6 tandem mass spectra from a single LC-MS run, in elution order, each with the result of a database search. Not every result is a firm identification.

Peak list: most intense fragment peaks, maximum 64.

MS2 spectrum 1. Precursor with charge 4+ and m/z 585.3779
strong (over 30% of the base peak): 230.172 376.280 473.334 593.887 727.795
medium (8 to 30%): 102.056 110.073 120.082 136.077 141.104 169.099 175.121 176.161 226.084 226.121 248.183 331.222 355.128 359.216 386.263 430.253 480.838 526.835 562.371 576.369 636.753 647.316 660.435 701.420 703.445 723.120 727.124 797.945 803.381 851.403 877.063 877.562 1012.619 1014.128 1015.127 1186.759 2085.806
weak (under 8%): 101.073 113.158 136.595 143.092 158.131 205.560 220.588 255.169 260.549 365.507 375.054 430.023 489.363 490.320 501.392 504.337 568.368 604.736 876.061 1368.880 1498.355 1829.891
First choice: (+229.16)-EAPPAK(+229.16)VPEVQK(+229.16)K(+229.16) with an M+1 precursor - secure
Bond coverage: 6 of 12
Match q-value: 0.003
Fragment assignments: immonium Q = 101.073 | immonium E = 102.056 | cleaved tag = 230.172 | a1 = 331.222 | b1 = 359.216 | y1 = 376.280 | b2 = 430.253 | y4++ = 480.838 | b6++ = 526.835 | b7++ = 576.369 | y6++ = 593.887 | y11+++ = 636.753 | y12+++ = 660.435 | y6 = 1186.759

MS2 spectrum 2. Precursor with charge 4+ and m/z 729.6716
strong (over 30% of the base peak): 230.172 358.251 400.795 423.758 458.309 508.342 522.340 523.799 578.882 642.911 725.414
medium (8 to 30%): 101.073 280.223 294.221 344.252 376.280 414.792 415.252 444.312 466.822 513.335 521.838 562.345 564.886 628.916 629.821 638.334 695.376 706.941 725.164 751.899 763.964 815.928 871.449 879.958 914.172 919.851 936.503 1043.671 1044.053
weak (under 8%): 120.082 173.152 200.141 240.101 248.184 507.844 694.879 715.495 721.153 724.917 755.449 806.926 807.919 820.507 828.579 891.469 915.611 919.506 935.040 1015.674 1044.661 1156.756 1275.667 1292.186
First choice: (+229.16)-K(+229.16)QISQIQQNINDAEQRGEK(+229.16) with an M+1 precursor - secure
Bond coverage: 14 of 18
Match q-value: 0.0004
Fragment assignments: immonium Q = 101.073 | cleaved tag = 230.172 | b1++ = 294.221 | b2++ = 358.251 | y1 = 376.280 | b3++ = 414.792 | y5++ = 423.758 | b4++ = 458.309 | b5-H2O++ = 513.335 | b5++ = 522.340 | y7++ = 523.799 | y3 = 562.345 | b6++ = 578.882 | y9-NH3++ = 629.821 | y9++ = 638.334 | b7++ = 642.911 | y10++ = 694.879 | y10++ 13C = 695.376 | b8++ = 706.941 | b2 = 715.495 | p-H2O++++ = 724.917 | p-NH3++++ = 725.164 | p-NH3++++ 13C = 725.414 | y11++ = 751.899 | b9-NH3++ = 755.449 | b9++ = 763.964 | y12-H2O++ = 806.926 | y12++ = 815.928 | b10++ = 820.507 | b3 = 828.579 | y13-NH3++ = 871.449 | y13++ = 879.958 | b4 = 915.611 | b12++ = 935.040 | y14++ = 936.503 | a5 = 1015.674 | b5 = 1043.671 | y16++ = 1044.053 | b6 = 1156.756 | y9 = 1275.667

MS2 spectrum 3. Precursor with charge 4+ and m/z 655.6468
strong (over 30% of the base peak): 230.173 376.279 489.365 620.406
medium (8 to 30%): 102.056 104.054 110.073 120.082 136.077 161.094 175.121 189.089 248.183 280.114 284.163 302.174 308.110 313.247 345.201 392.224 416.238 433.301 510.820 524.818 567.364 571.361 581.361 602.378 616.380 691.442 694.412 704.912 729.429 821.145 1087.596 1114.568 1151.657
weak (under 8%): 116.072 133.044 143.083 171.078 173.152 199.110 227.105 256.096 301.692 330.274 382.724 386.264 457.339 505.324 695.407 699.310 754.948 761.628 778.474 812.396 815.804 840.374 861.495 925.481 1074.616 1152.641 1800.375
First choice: (+229.16)-DAFAGK(+229.16)LPEPSK(+229.16)NAEK(+229.16) with an M+1 precursor - probable
Bond coverage: 7 of 15
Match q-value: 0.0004
Fragment assignments: immonium E = 102.056 | immonium F = 120.082 | cleaved tag = 230.173 | b1 = 345.201 | y1 = 376.279 | b2 = 416.238 | y2 = 505.324 | b6++ = 524.818 | b7++ = 581.361 | y7++ = 616.380 | b9++ = 694.412 | y9++ = 729.429

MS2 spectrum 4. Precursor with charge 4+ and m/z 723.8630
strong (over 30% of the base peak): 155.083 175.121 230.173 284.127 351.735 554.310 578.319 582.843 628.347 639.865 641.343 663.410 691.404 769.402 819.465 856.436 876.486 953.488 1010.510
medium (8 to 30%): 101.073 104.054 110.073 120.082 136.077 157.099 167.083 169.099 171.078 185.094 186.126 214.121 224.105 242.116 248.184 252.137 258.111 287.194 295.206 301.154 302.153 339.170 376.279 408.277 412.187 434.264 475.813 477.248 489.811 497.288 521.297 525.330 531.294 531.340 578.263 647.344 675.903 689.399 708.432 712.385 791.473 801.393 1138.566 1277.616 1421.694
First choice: (+229.16)-GFSGLQGPP(+15.99)GSPGSPGEQGPSGASGPAGPR - outside chance; (+229.16)-GFSGLQGPPGSP(+15.99)GSPGEQGPSGASGPAGPR - outside chance; (+229.16)-GFSGLQGPPGSPGSP(+15.99)GEQGPSGASGPAGPR - outside chance
Positional isomers that this scan does not fully resolve.
Fragment assignments, taking the likeliest candidate: immonium Q = 101.073 | immonium F = 120.082 | GP internal = 155.083 | SP-CO internal = 157.099 | SP-H2O internal = 167.083 | PA internal = 169.099 | P(+15.99)G internal = 171.078 | y1 = 175.121 | SP internal = 185.094 | GSP-H2O internal = 224.105 | cleaved tag = 230.173 | GSP internal = 242.116 | EQ internal = 258.111 | PGE internal = 284.127 | b1 = 287.194 | PGSP internal = 339.170 | PGEQ internal = 412.187 | b2 = 434.264 | y11++ = 477.248 | y5 = 497.288 | b3 = 521.297 | y6 = 554.310 | b4 = 578.319 | y7 = 641.343 | a5 = 663.410 | b5 = 691.404 | y8 = 712.385 | y9 = 769.402 | a6 = 791.473 | b6 = 819.465 | y10 = 856.436 | b7 = 876.486 | y11 = 953.488 | y12 = 1010.510 | y13 = 1138.566 | y16 = 1421.694

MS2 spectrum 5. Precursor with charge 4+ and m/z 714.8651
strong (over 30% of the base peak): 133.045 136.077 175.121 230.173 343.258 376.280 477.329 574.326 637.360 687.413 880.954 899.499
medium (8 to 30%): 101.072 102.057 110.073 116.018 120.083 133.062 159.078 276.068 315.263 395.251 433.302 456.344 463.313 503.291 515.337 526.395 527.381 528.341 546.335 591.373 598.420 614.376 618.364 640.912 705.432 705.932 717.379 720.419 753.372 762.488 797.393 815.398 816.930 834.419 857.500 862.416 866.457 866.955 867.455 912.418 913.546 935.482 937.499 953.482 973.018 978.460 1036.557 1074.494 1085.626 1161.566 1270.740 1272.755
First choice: (+229.16)-LC(+57.02)AIPN(+0.98)LRENYGELADC(+57.02)C(+57.02)TK(+229.16) - probable
Bond coverage: 12 of 19
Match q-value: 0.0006
Fragment assignments: immonium E = 102.057 | immonium C(cam) = 133.045 | immonium Y = 136.077 | cleaved tag = 230.173 | DC(+57.02) internal = 276.068 | a1 = 315.263 | b1 = 343.258 | y1 = 376.280 | y2 = 477.329 | b2 = 503.291 | a3 = 546.335 | b3 = 574.326 | y3 = 637.360 | b4 = 687.413 | y4 = 797.393 | b13++ = 880.954 | b6 = 899.499 | y5 = 912.418 | b14++ = 937.499 | b15++ = 973.018

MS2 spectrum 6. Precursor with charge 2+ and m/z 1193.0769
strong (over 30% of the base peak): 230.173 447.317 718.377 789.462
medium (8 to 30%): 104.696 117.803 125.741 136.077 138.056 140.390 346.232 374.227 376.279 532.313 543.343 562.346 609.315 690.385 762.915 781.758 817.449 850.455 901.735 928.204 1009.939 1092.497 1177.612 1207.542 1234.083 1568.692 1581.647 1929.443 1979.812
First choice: (+229.16)-GSWGTVC(+57.02)DDSWDLNDAK(+229.16) with an M+1 precursor - secure
Bond coverage: 9 of 16
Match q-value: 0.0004
Fragment assignments: cleaved tag = 230.173 | a2 = 346.232 | b2 = 374.227 | y1 = 376.279 | y2 = 447.317 | a3 = 532.313 | y3 = 562.346 | a5 = 690.385 | b5 = 718.377 | y5 = 789.462 | b6 = 817.449 | b8 = 1092.497 | y8 = 1177.612 | b9 = 1207.542

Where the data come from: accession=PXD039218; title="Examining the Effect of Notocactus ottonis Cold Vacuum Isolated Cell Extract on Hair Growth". Sample details: organism: Mus musculus; material: skin; treatment: vehicle (propylene glycol, ethanol, water); time: 1 week; fraction: 4. Enzymatic digestion was performed using trypsin. Fragmentation: HCD; instrument: Q Exactive.